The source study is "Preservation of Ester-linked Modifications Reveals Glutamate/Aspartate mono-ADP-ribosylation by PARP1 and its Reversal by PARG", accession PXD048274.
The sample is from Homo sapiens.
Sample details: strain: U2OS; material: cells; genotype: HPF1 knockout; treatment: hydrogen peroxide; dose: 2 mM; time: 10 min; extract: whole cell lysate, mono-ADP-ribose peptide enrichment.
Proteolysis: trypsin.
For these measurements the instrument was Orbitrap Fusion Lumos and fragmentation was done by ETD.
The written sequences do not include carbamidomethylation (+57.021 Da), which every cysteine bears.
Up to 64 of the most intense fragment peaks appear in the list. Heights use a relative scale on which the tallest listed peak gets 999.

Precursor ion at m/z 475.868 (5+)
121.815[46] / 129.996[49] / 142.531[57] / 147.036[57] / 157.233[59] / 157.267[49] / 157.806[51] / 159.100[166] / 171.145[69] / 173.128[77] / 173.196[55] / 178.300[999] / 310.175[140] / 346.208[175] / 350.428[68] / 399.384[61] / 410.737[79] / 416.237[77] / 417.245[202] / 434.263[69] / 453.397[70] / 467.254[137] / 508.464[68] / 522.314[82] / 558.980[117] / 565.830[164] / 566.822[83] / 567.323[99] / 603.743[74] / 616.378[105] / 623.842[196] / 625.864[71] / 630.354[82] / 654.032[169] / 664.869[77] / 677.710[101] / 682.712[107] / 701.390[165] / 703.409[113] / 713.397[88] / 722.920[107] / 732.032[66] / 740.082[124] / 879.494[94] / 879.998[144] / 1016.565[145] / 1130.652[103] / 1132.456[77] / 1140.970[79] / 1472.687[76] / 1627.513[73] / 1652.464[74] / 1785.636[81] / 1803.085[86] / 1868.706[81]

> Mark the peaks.
159.100 z1 +R, 434.263 z3 +FK, 310.175 z5²⁺ +QG, 467.254 z8²⁺ +NTV, 566.822 z10²⁺ +AK, 623.842 z11²⁺ +N, 630.354 z17³⁺, 654.032 z18³⁺ +A, 677.710 z19³⁺ +A, 701.390 z20³⁺ +A, 346.208 c4, 417.245 c5 +A, 616.378 c7 +AK, 703.409 c8 +S, 416.237 c9²⁺ +Q, 522.314 c11²⁺ +VI, 1130.652 c12 +S, 565.830 c12²⁺, 879.494 c18²⁺, 740.082 c22³⁺, 567.323 z10²⁺+i, 879.998 c18²⁺+i

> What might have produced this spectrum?
- SIGAAAKSQVISNAKNTVQGFKR	almost certain

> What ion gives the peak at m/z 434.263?
The signal at m/z 434.263 is annotated z3: the last 3 residues (FKR), charge 1+.

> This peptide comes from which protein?
Heat shock 70 kDa protein 4 (HSPA4, P34932), residues 47 to 69.

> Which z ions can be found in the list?
z1, z3, z5, z8, z10, z11, z17, z18, z19 and z20.